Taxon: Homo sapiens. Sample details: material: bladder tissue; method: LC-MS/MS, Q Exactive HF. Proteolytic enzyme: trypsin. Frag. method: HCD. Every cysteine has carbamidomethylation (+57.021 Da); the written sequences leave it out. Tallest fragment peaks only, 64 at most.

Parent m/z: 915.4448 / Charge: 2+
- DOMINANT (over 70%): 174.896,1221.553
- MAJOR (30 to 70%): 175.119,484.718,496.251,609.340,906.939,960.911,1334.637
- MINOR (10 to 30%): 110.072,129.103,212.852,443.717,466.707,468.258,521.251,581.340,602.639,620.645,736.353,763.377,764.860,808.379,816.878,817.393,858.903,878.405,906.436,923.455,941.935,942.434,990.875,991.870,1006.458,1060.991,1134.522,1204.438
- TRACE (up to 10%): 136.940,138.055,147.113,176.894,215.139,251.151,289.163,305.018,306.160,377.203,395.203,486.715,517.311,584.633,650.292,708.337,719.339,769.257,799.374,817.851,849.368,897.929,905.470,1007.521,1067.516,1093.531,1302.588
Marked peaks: 175.119 -> y1 +R | 306.160 -> y2 +M | 521.251 -> y4 +SQ | 650.292 -> y5 +E | 763.377 -> y6 +L | 878.405 -> y7 +D | 1006.458 -> y8 +Q | 1134.522 -> y9 +Q | 1221.553 -> y10 +S | 1334.637 -> y11 +L | 736.353 -> y12++ +H | 764.860 -> y13++ +G | 808.379 -> y14++ +S | 858.903 -> y15++ +T | 215.139 -> b2 +IT | 496.251 -> b5 +SGH | 609.340 -> b6 +L | 1067.516 -> b10 | 799.374 -> y14-H2O++ | 468.258 -> a5 | 581.340 -> a6 | 906.436 -> prec-H2O++ | 906.939 -> prec-NH3++ | 251.151 -> int HL | 395.203 -> int SGHL | 110.072 -> imm. H
Peptide call: ITSGHLSQQDLESQMR [secure, 99%]
PTMs: none
Chemical formula: C74H124N24O28S
Theoretical neutral mass: 1828.8738 Da
Precursor error: +0.7 ppm
Bonds covered: 14 of 15
Source protein: Serine/threonine-protein kinase ULK4 (ULK4, Q96C45)
Species: Homo sapiens
Observed mass: 1828.875 Da